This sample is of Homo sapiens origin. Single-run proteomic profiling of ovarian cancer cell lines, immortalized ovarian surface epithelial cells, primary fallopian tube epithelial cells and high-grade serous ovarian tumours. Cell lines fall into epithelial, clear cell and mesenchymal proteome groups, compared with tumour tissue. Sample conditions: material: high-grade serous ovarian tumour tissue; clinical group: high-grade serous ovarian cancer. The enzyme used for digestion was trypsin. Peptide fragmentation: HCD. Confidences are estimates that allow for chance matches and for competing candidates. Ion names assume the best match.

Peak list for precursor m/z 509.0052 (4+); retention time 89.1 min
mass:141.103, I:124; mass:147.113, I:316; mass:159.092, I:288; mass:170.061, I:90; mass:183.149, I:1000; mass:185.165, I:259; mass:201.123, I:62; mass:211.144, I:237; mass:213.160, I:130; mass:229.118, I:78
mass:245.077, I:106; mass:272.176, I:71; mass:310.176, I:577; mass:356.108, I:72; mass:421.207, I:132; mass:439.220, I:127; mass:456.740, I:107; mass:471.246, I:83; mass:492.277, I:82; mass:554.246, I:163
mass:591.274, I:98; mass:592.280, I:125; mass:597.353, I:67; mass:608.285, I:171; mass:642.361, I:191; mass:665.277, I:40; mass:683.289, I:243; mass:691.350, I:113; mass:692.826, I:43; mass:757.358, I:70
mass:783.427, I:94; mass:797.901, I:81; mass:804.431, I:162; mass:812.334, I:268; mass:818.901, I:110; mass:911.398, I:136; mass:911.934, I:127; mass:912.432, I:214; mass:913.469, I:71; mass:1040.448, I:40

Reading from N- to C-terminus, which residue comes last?
K, that is, lysine.

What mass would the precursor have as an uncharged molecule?
Using (m/z − 1.00728) × 4, the mass is 2031.992 Da.

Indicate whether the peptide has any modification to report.
Nope.

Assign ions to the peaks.
147.113: y1+
310.176: y2+
439.220: y3+
554.246: y4+
683.289: y5+
812.334: y6+
911.398: y7+
1040.448: y8+
818.901: y13++
911.934: y14++
608.285: y14+++
211.144: b2+
797.901: b13++
421.207: y3-H2O+
665.277: y5-H2O+
183.149: a2+
201.123: internal EV-CO
229.118: internal EV
245.077: internal ED
471.246: internal WQR
159.092: imm W
912.432: y14++ M+1

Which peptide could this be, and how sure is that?
PIWQRPSKEVEEDEYK - near certain, 99%